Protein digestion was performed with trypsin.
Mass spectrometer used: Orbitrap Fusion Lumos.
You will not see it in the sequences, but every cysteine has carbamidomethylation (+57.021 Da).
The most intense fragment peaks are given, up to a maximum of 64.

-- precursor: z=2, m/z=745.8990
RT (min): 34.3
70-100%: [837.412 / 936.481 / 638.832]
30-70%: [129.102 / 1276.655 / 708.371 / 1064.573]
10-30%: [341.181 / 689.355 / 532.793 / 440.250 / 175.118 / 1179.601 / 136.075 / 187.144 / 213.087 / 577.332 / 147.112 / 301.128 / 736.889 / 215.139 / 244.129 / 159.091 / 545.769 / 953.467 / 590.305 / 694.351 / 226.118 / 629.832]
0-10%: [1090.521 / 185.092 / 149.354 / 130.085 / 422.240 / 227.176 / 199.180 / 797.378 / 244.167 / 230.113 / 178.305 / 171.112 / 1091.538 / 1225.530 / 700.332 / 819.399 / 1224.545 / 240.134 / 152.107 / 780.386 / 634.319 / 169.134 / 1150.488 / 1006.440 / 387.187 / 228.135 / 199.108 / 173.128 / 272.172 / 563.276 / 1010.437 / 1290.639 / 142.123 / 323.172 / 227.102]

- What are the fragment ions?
  y1: 175.118
y5: 577.332
y6: 708.371
y7: 837.412
y8: 936.481
y9: 1064.573
y9²⁺: 532.793
y10: 1179.601
y10²⁺: 590.305
y11: 1276.655
y11²⁺: 638.832
y12²⁺: 689.355
b2: 215.139
y7-H2O: 819.399
y11-H2O²⁺: 629.832
a2: 187.144
prec-H2O²⁺: 736.889
int TP-CO: 171.112
int PD-CO: 185.092
int TP: 199.108
int PD: 213.087
int DK: 244.129
int PDK: 341.181
int PDKV: 440.250
int PDKVEM: 700.332

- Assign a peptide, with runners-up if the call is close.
  LTPDKVEMSTLTR
ID confidence: near certain
Probably co-isolated: GGWVHGVSFSASGNK (2+, m/z 745.36): y1 147.112, b3 301.128, y6 563.276, y8 797.378, y10 953.467, y11 1090.521